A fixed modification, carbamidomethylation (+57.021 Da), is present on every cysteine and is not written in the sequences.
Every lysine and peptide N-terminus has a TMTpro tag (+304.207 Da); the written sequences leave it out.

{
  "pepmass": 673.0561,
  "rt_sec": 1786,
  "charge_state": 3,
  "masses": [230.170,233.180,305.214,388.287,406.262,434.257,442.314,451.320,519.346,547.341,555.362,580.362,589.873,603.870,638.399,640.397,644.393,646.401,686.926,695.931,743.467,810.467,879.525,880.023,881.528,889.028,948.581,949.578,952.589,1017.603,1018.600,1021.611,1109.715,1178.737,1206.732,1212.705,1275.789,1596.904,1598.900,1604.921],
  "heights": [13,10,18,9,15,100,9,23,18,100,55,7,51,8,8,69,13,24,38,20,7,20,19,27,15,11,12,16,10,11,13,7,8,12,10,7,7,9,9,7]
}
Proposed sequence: ELPPS(+79.97)PEKK
ID confidence: 99%
Monoisotopic mass: 2016.1478 Da
Precursor mass error: -0.7 ppm
Intensity explained: 67%
Bonds covered: 6 of 8
Source protein: Microtubule-associated protein 4 (MAP4, P27816)
Location: 692-700
Species: Homo sapiens
Residues the ladder does not order: P4-S5, P6-E7
Interpreted peaks:
m/z 451.32: y1
m/z 442.31: y2^2
m/z 1109.72: y4
m/z 555.36: y4^2
m/z 434.26: b1
m/z 547.34: b2
m/z 644.39: b3
m/z 1178.74: y5-H3PO4
m/z 589.87: y5-H3PO4^2
m/z 1275.79: y6-H3PO4
m/z 638.40: y6-H3PO4^2
m/z 686.93: y7-H3PO4^2
m/z 743.47: y8-H3PO4^2
m/z 810.47: b5-H3PO4
m/z 406.26: a1
m/z 519.35: a2
m/z 640.40: precursor-H3PO4^3
m/z 305.21: tag ion

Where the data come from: The sample was taken from Homo sapiens. The sample: strain: RPE1; material: cells; tmt mix: wild type and Cdh1 mutant, barasertib and untreated. Digestion protease: trypsin. Acquisition details: instrument Orbitrap Eclipse, fragmentation HCD.